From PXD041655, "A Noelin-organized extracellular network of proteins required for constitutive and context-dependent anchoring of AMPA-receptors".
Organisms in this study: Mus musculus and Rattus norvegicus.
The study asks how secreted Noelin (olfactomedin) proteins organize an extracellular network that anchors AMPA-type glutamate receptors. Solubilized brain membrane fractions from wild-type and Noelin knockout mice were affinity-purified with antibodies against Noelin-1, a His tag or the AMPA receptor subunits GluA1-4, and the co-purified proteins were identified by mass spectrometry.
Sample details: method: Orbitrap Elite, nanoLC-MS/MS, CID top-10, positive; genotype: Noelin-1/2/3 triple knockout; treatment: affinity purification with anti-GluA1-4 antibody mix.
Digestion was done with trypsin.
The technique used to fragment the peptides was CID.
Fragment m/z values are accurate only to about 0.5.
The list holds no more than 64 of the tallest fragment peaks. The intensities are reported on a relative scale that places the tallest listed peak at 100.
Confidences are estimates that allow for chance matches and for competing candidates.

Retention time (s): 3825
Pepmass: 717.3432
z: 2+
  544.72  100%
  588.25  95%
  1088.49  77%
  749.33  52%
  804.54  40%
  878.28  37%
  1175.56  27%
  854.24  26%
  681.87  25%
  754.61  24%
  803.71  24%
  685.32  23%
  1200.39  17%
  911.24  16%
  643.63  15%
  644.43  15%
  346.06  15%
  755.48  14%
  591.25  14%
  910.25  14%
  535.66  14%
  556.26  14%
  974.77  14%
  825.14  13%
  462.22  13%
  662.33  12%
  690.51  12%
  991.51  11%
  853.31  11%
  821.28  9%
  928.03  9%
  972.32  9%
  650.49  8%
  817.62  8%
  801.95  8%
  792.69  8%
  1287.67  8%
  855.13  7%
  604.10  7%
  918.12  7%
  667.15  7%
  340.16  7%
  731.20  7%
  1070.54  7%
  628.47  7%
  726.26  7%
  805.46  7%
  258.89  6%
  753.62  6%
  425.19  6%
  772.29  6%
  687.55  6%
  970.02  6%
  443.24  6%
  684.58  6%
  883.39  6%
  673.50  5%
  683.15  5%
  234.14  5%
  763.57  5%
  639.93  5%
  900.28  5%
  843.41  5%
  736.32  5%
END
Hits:
- (fo)-MVSPIESAEDLSK (prob. 85%)
Mods: formylation on the N-terminus; Chemical formula: C60H100N14O24S; Intensity explained: 55%; Cleavages seen: 10 of 12; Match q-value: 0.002
Marked peaks: y2 at 234.14; y4 at 462.22; y5 at 591.25; y6 at 662.33; y7 at 749.33; y8 at 878.28; y9 at 991.51; y10 at 1088.49; y10++ at 544.72; y11 at 1175.56; y11++ at 588.25; b3 at 346.06; b4 at 443.24; b5 at 556.26; b6 at 685.32; b7 at 772.29; b8 at 843.41; b9 at 972.32; b11 at 1200.39; b12 at 1287.67; y10-H2O at 1070.54; b4-H2O at 425.19